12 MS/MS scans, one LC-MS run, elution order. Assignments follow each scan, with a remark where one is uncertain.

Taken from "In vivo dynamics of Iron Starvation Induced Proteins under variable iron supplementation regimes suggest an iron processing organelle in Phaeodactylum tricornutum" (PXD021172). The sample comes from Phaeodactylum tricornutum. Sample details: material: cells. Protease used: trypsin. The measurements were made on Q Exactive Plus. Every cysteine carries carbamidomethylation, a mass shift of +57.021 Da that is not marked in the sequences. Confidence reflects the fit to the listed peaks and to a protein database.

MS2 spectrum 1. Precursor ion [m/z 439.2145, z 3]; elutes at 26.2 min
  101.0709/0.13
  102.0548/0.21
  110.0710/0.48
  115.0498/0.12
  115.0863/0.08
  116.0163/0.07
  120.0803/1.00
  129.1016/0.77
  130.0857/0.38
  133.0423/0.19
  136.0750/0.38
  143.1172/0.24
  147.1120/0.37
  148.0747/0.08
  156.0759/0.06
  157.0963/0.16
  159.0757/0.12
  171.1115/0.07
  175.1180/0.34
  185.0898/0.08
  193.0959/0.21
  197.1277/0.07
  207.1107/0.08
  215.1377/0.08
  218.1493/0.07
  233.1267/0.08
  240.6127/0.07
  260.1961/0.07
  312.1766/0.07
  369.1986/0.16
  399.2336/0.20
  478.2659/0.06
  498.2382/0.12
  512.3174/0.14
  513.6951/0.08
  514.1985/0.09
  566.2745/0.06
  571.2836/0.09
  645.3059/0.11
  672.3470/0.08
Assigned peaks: 147.1120 y(1) +K, 260.1961 y(2) +L, 566.2745 y(10)++, 185.0898 b(2) +SP, 129.1016 y(1)-H2O, 130.0857 y(1)-NH3, 157.0963 a(2), 101.0709 imm(Q), 110.0710 imm(H), 120.0803 imm(F)
Peptide call: SPDASHQFDALK, highly likely, 90%
Protein match: J domain-containing protein (PHATRDRAFT_43061, B7FQH8); Taxon: Phaeodactylum tricornutum

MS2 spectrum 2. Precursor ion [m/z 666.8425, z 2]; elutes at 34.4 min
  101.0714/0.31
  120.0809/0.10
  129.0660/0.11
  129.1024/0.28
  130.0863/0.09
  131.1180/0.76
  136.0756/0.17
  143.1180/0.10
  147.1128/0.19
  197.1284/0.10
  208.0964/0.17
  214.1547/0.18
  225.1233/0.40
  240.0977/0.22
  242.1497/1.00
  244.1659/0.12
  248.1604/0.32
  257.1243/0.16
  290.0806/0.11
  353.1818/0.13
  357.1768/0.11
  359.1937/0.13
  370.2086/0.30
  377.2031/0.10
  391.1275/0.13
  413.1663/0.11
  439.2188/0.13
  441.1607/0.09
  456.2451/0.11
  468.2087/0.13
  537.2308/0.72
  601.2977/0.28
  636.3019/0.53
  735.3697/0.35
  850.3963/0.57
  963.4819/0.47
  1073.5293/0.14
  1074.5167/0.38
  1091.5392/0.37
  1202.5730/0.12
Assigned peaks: 147.1128 y(1) +K, 248.1604 y(2) +T, 377.2031 y(3) +E, 537.2308 y(4) +C, 636.3019 y(5) +V, 735.3697 y(6) +V, 850.3963 y(7) +D, 963.4819 y(8) +L, 1091.5392 y(9) +Q, 242.1497 b(2) +IQ, 370.2086 b(3) +Q, 129.1024 y(1)-H2O, 130.0863 y(1)-NH3, 359.1937 y(3)-H2O, 1073.5293 y(9)-H2O, 1074.5167 y(9)-NH3, 1202.5730 y(10)-NH3, 601.2977 y(10)-H2O++, 225.1233 b(2)-NH3, 353.1818 b(3)-NH3, 214.1547 a(2), 257.1243 internal-QQ, 290.0806 internal-CE, 357.1768 internal-QLD, 391.1275 internal-CET, 456.2451 internal-QLDV, 101.0714 imm(Q)
Peptide call: IQQLDVVCETK, almost certain, 99%
Protein match: Band 7 domain-containing protein (PTTT1_LOCUS55582, A0A8J9XDT1); Taxon: Phaeodactylum tricornutum

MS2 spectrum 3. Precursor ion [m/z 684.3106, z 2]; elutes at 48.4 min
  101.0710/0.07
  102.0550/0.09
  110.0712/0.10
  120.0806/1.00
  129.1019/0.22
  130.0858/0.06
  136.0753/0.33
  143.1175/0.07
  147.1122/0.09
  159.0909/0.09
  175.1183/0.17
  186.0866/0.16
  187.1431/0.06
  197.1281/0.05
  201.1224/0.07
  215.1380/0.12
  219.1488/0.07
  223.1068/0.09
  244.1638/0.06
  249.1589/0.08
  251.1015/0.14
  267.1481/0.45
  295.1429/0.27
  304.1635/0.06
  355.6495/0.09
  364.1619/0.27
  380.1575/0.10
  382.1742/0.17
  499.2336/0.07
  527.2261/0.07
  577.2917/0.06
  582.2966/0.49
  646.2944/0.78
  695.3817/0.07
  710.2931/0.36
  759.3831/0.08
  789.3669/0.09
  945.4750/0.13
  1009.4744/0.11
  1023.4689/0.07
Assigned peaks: 175.1183 y(1) +R, 710.2931 y(6), 355.6495 y(6)++, 295.1429 b(2) +FF, 382.1742 b(3) +S, 646.2944 y(6)-CH4SO, 759.3831 y(7)-CH4SO, 1009.4744 y(9)-CH4SO, 364.1619 b(3)-H2O, 527.2261 b(4)-H2O, 267.1481 a(2), 223.1068 internal-SY-CO, 251.1015 internal-SY, 120.0806 imm(F), 136.0753 imm(Y)
Peptide call: FFSYIPGM(+15.99)M(+15.99)SR, highly likely, 90%
Protein match: AAA+ ATPase domain-containing protein (PHATRDRAFT_42728, B7FPB9); Taxon: Phaeodactylum tricornutum

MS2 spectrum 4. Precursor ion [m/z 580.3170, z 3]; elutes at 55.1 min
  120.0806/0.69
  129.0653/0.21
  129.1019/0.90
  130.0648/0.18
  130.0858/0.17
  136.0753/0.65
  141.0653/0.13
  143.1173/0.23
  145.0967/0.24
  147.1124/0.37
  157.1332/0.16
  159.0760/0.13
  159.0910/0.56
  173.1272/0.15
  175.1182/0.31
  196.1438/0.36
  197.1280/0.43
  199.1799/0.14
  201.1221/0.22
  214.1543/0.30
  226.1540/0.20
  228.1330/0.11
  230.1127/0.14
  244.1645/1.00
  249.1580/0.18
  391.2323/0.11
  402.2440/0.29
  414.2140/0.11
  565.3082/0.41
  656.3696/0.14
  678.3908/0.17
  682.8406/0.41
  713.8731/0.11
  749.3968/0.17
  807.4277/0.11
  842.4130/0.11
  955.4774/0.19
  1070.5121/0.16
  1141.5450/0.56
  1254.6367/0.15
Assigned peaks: 147.1124 y(1) +K, 244.1645 y(2) +P, 656.3696 y(11)++, 713.8731 y(12)++ +D, 749.3968 y(13)++ +A, 129.1019 y(1)-H2O, 130.0858 y(1)-NH3, 226.1540 y(2)-H2O, 682.8406 b(12)-H2O++, 214.1543 a(2)
Peptide call: QIADLDRVLNEDIPK, highly likely, 90%
Protein match: Calmodulin (PHATRDRAFT_30394, B7GAU1); Taxon: Phaeodactylum tricornutum

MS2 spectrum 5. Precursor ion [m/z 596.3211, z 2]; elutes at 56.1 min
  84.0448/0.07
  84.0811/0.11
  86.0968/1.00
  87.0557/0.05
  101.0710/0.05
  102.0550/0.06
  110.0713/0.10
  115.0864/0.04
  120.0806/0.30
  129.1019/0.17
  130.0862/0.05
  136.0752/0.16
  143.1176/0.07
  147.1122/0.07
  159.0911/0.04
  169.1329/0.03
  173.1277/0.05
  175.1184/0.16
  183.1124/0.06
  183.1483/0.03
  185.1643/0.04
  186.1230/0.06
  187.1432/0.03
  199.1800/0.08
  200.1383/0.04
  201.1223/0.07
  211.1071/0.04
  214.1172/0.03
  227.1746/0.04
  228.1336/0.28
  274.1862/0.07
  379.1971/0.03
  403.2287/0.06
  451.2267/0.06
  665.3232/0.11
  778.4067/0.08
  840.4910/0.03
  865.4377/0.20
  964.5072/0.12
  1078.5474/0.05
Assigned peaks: 175.1184 y(1) +R, 274.1862 y(2) +V, 403.2287 y(3) +E, 665.3232 y(5) +FD, 778.4067 y(6) +I, 865.4377 y(7) +S, 964.5072 y(8) +V, 1078.5474 y(9) +N, 228.1336 b(2) +IN, 211.1071 b(2)-NH3, 200.1383 a(2), 173.1277 internal-SI-CO, 183.1124 internal-SI-H2O, 186.1230 internal-NV-CO, 201.1223 internal-SI, 214.1172 internal-NV, 84.0448 imm(E-H2O), 86.0968 imm(L/I), 87.0557 imm(N), 102.0550 imm(E), 120.0806 imm(F)
Peptide call: INVSIFDEVR, almost certain, 99%
Protein match: C2 domain-containing protein (PHATRDRAFT_8678, B7FQ42); Taxon: Phaeodactylum tricornutum

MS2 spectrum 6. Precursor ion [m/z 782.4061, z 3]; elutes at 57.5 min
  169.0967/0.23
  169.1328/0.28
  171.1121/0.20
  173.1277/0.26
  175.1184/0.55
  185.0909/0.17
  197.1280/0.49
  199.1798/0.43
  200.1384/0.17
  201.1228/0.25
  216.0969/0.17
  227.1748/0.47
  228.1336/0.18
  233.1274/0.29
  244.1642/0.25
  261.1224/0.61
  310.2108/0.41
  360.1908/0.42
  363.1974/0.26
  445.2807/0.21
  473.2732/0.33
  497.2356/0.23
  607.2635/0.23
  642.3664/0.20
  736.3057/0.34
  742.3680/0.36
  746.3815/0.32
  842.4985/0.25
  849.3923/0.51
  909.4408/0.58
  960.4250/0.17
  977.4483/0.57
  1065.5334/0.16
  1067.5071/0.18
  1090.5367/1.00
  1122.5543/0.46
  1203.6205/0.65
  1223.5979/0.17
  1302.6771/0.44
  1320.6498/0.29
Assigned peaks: 175.1184 y(1) +R, 746.3815 y(6), 909.4408 y(7) +Y, 1065.5334 y(9) +GV, 1122.5543 y(10) +G, 1223.5979 y(11) +T, 1320.6498 y(12) +P, 227.1748 b(2) +LL, 199.1798 a(2), 216.0969 internal-TGG, 497.2356 internal-PSNPT
Peptide call: LLILCNPSNPTGGVYNESQLR, highly likely, 90%
Protein match: Aminotransferase class I/classII large domain-containing protein (PTTT1_LOCUS17543, A0A8J9X1L4); Taxon: Phaeodactylum tricornutum

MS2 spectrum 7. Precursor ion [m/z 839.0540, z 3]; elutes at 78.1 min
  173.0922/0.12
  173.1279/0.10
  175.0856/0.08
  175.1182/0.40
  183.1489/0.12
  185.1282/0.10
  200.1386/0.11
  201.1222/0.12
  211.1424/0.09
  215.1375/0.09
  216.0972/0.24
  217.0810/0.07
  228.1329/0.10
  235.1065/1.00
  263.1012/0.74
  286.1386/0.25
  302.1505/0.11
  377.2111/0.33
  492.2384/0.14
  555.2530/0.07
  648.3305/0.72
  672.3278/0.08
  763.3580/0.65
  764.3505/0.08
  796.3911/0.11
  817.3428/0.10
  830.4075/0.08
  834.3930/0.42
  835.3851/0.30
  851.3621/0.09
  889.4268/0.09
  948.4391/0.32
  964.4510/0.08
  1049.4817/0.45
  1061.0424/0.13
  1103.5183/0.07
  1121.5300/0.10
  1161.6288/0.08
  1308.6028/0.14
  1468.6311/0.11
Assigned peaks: 175.1182 y(1) +R, 377.2111 y(3) +TT, 492.2384 y(4) +D, 648.3305 y(6) +GV, 763.3580 y(7) +D, 834.3930 y(8) +A, 1049.4817 y(10) +TN, 1308.6028 y(13) +STA, 1468.6311 y(14) +C, 263.1012 b(2) +DF, 948.4391 b(8), 817.3428 b(7)-H2O, 235.1065 a(2), 173.0922 internal-TA, 215.1375 internal-TL, 216.0972 internal-TN, 217.0810 internal-DT, 286.1386 internal-IGD
Peptide call: DFIGDWTLVCSTATNADGVDTTR, almost certain, 99%
Protein match: Plastid lipid-associated protein/fibrillin conserved domain-containing protein (PTTT1_LOCUS54028, A0A8J9SJ76); Taxon: Phaeodactylum tricornutum

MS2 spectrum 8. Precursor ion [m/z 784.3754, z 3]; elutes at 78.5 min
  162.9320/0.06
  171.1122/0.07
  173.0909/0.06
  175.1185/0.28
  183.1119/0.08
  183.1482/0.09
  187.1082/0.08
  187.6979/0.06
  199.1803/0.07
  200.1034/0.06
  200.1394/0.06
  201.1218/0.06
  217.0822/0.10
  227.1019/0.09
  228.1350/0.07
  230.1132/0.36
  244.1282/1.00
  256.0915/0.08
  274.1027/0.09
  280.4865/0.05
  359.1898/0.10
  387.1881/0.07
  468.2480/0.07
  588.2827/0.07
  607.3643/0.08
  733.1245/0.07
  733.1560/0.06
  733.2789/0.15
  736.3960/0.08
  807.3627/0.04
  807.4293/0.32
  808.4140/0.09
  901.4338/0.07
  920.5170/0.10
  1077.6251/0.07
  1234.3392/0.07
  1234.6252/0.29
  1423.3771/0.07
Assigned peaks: 175.1185 y(1) +R, 607.3643 y(5), 736.3960 y(6) +E, 807.4293 y(7) +A, 920.5170 y(8) +I, 1234.6252 y(11) +PGC, 217.0822 b(2) +DT, 274.1027 b(3) +G, 387.1881 b(4) +I, 807.3627 y(14)-H2O++, 256.0915 b(3)-H2O, 468.2480 b(5)-H2O, 359.1898 a(4)
Peptide call: DTGIVFSSM(+15.99)YPGCIAETALFR, highly likely, 90%
Protein match: Protochlorophyllide reductase (PTTT1_LOCUS38559, A0A8J9X6P2); Taxon: Phaeodactylum tricornutum

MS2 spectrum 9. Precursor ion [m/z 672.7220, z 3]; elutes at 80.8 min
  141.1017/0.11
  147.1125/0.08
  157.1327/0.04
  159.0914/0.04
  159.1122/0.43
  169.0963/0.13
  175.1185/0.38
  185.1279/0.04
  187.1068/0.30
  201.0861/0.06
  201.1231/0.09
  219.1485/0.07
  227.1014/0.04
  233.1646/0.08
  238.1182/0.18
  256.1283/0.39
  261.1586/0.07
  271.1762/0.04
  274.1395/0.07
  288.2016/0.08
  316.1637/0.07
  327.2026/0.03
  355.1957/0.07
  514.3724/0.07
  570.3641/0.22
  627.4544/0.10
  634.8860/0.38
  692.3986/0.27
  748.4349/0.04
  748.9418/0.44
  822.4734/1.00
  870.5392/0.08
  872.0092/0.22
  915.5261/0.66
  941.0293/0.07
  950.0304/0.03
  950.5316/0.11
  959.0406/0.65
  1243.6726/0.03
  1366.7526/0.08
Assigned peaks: 175.1185 y(1) +R, 288.2016 y(2) +L, 514.3724 y(4) +LI, 627.4544 y(5) +I, 870.5392 y(7) +NE, 570.3641 y(9)++ +LR, 634.8860 y(10)++ +E, 692.3986 y(11)++ +D, 748.9418 y(12)++ +L, 822.4734 y(13)++ +F, 872.0092 y(14)++ +V, 915.5261 y(15)++ +S, 959.0406 y(16)++ +S, 187.1068 b(2) +VS, 274.1395 b(3) +S, 271.1762 y(2)-NH3, 1366.7526 y(11)-NH3, 950.0304 y(16)-H2O++, 950.5316 y(16)-NH3++, 169.0963 b(2)-H2O, 256.1283 b(3)-H2O, 355.1957 b(4)-H2O, 159.1122 a(2), 233.1646 internal-FL-CO, 261.1586 internal-FL
Peptide call: VSSVFLDELRNEILILR, almost certain, 99%
Protein match: Protein kinase domain-containing protein (PTTT1_LOCUS7856, A0A8J9X195); Taxon: Phaeodactylum tricornutum

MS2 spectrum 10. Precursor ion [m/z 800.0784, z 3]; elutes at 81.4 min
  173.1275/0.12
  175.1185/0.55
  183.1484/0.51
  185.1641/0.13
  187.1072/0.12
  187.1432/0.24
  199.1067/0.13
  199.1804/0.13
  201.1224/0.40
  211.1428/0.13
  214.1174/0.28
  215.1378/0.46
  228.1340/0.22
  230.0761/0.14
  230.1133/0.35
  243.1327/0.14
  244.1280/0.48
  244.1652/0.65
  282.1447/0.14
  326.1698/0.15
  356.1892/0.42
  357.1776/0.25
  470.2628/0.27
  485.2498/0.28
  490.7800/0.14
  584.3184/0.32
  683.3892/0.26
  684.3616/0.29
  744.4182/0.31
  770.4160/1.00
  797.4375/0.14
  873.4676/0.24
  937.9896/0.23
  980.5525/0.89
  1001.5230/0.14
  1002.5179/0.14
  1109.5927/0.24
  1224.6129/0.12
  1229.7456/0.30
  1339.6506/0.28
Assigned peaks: 175.1185 y(1) +R, 485.2498 y(3) +YF, 584.3184 y(4) +V, 683.3892 y(5) +V, 770.4160 y(6) +S, 980.5525 y(8) +PI, 490.7800 y(8)++, 1109.5927 y(9) +E, 1224.6129 y(10) +D, 1339.6506 y(11) +D, 684.3616 b(7), 797.4375 b(8) +L, 187.1072 a(2), 173.1275 internal-IS-CO, 183.1484 internal-PI-CO, 199.1067 internal-PT, 201.1224 internal-IS, 211.1428 internal-PI, 357.1776 internal-PTTG, 470.2628 internal-PTTGI
Peptide call: VDPTTGILYVDDEPISVVYFR, almost certain, 99%
Protein match: glutathione synthase (PTTT1_LOCUS43518, A0A8J9SDX4); Taxon: Phaeodactylum tricornutum

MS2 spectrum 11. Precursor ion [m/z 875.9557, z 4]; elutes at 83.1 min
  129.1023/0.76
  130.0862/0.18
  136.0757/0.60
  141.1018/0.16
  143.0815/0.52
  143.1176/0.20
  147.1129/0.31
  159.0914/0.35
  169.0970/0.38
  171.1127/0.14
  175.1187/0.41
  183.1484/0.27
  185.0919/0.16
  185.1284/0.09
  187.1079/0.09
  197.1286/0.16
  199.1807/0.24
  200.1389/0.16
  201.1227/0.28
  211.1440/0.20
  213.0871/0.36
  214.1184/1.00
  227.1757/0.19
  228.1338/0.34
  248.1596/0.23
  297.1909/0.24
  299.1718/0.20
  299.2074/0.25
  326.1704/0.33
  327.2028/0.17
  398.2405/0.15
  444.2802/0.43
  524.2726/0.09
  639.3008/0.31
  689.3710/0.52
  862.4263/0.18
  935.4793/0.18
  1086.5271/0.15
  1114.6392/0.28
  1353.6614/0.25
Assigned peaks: 147.1129 y(1) +K, 248.1596 y(2) +T, 862.4263 y(9), 1086.5271 y(11) +SH, 143.0815 b(2) +AA, 214.1184 b(3) +A, 327.2028 b(4) +L, 129.1023 y(1)-H2O, 130.0862 y(1)-NH3, 187.1079 y(4)-NH3++, 299.2074 a(4), 297.1909 internal-PAK, 326.1704 internal-DIP, 524.2726 internal-PPTLD, 639.3008 internal-PPTLDD
Peptide call: AAALPAKPPTLDDIPDLIEQMLTSHGEQSAAATK, about even, 60%

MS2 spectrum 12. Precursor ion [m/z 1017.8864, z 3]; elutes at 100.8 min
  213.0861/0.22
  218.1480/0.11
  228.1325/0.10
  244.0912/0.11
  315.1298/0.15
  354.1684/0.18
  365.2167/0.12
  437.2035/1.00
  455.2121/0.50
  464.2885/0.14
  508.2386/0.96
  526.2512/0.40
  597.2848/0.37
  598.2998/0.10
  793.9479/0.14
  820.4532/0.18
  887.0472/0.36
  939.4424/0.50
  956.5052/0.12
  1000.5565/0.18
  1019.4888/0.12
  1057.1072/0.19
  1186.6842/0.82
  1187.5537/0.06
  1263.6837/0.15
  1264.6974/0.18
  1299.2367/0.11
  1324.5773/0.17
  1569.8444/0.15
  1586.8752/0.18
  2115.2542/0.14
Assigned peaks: 218.1480 y(2) +AK, 365.2167 y(3) +F, 464.2885 y(4) +V, 820.4532 y(7) +LQD, 1186.6842 y(11), 1586.8752 y(15), 793.9479 y(15)++, 1000.5565 y(19)++, 1057.1072 y(20)++ +L, 1263.6837 y(24)++, 1299.2367 y(25)++ +A, 354.1684 b(3) +(-17.03)-QLE, 455.2121 b(4) +T, 526.2512 b(5) +A, 597.2848 b(6) +A, 939.4424 b(9) +ENV, 1569.8444 y(15)-NH3, 437.2035 b(4)-H2O, 508.2386 b(5)-H2O, 228.1325 internal-NL, 244.0912 internal-EN, 315.1298 internal-AEN
Peptide call: (-17.03)-QLETAAENVLSNLVTNGKPVAVLQDVFAK, highly likely, 90%
Protein match: Uncharacterized protein (PHATRDRAFT_47811, B7G500); Taxon: Phaeodactylum tricornutum